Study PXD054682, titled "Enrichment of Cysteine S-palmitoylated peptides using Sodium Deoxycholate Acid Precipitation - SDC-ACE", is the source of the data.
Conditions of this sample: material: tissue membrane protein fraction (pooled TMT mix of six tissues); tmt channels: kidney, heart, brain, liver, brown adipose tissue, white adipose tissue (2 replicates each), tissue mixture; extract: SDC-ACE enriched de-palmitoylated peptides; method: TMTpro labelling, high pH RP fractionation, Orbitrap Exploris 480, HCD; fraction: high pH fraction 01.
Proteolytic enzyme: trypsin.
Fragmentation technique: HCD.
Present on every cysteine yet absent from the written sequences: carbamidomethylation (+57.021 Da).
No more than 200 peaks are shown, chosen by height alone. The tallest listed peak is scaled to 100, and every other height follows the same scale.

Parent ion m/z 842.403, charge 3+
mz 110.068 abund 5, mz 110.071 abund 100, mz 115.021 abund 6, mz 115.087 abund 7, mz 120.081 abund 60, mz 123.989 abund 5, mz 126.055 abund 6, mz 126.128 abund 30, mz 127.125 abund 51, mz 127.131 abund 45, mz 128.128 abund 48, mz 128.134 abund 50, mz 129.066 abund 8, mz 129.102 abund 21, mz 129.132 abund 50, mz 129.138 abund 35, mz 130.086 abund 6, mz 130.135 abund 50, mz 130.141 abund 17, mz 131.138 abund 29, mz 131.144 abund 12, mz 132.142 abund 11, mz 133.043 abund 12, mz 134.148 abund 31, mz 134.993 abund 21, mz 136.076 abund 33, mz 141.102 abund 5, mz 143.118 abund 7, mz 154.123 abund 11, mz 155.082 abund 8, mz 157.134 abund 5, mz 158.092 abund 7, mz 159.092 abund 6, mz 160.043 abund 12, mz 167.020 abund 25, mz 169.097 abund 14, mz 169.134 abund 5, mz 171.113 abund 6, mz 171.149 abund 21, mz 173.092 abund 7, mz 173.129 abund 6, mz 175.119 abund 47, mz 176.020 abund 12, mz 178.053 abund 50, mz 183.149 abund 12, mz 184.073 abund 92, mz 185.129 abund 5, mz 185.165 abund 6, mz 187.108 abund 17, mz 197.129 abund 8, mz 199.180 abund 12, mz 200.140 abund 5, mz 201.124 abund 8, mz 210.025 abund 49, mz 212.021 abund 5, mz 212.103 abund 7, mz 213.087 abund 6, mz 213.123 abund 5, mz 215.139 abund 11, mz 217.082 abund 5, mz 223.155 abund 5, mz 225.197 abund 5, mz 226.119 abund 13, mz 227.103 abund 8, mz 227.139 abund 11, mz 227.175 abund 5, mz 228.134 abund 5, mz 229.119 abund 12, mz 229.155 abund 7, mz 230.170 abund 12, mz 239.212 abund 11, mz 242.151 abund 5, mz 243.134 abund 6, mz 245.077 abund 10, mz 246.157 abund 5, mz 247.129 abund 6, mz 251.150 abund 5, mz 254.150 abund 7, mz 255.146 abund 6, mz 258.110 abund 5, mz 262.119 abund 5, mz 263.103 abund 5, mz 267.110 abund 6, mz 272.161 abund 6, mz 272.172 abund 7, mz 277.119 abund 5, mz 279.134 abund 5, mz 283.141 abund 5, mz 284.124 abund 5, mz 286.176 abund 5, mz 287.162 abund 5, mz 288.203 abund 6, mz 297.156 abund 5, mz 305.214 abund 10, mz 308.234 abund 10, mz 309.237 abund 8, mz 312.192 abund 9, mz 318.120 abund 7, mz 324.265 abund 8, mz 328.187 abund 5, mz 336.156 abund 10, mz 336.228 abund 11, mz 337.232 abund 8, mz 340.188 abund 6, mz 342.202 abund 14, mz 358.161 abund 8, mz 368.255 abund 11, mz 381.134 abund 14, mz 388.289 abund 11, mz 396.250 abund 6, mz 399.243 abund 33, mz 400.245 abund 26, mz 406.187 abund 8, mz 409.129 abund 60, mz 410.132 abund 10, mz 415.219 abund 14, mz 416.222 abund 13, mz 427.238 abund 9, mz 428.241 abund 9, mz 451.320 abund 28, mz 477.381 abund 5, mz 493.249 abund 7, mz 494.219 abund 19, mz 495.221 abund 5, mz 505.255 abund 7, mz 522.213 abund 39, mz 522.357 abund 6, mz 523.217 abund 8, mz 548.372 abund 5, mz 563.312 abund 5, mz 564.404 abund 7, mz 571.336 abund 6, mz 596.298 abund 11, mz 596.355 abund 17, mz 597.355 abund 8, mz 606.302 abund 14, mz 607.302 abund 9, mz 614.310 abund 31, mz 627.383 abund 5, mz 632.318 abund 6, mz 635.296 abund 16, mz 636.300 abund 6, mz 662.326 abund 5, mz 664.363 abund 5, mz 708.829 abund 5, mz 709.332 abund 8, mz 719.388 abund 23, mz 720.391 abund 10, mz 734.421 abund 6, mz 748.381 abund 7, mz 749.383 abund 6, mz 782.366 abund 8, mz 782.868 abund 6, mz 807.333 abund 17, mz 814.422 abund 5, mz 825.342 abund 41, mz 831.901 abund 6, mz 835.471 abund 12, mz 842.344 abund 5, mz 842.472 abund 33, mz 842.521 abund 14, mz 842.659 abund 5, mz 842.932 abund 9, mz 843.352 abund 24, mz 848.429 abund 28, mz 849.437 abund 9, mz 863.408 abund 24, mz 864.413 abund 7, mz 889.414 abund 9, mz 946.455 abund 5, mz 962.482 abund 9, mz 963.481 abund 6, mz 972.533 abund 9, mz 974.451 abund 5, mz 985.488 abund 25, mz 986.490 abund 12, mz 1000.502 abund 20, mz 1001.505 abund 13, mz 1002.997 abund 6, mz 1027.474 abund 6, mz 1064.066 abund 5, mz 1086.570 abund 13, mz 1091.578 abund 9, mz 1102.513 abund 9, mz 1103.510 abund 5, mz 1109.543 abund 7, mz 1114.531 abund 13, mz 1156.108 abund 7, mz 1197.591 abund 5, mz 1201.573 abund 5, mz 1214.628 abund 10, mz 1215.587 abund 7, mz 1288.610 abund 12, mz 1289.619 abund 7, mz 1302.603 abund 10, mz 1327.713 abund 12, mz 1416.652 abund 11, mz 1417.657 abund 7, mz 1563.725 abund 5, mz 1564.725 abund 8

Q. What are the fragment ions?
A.
  110.07 immonium H
  120.08 immonium F
  409.13 b3
  175.12 y1
  522.21 b4
  848.43 y7
  985.49 y8
  863.41 b7
  719.39 y6
  494.22 a4
  635.30 b5
  342.20 internal-LLD
  606.30 y5
  381.13 a3
  1114.53 y9
  133.04 immonium C(cam)
  986.49 y8 M+1
  1416.65 y12
  410.13 b3 M+1
  1302.60 y11
  720.39 a6
  607.30 a5
  849.44 y7 M+1
  962.48 b8
  889.41 y15++
  782.37 y13++
  523.22 b4 M+1
  406.19 y3
  709.33 y12++ M+1
  1564.73 y13 M+1
  493.25 y8++
  505.26 y4
  1417.66 y12 M+1
  748.38 b6
  864.41 b7 M+1
  158.09 y1-NH3
  1215.59 y10
  1109.54 b9
  963.48 b8 M+1
  782.87 y13++ M+1
  749.38 b6 M+1
  831.90 y14++
  636.30 b5 M+1
  1563.73 y13
  246.16 y2
  495.22 a4 M+1
  328.19 internal-LDV
  708.83 y12++

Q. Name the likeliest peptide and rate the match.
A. (pyro)-QCHLLLDVFNSTEHELTVCAR
P(correct): 0.99
Next best: -

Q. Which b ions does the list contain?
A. b3, b4, b5, b6, b7, b8 and b9.

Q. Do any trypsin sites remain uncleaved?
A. Zero missed sites.